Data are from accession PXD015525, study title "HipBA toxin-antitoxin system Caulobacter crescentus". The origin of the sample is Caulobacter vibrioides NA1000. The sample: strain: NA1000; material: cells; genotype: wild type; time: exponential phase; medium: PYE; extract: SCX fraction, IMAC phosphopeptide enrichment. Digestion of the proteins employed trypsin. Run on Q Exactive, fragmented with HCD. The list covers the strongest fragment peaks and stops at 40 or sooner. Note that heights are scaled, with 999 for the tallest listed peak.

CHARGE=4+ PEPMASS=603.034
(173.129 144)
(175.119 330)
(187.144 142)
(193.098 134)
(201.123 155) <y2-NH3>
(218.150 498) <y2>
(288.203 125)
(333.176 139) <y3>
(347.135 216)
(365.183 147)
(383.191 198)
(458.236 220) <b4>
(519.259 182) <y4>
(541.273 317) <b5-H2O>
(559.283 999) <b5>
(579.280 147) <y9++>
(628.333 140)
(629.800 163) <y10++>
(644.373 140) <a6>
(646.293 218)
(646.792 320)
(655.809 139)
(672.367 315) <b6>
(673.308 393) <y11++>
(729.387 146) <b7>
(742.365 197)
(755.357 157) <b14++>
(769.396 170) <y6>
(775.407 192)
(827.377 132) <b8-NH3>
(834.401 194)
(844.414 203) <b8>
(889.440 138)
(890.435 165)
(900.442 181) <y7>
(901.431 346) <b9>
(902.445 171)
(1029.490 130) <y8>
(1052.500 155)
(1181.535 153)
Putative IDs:
1. TRAETIGDGYSTQEMHLWDAK | confident
Modifications: none
Matched intensity: 59%
Backbone bonds with an ion: 15 of 20
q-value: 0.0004
Protein's organism: Caulobacter vibrioides
Precursor neutral mass: 2408.107 Da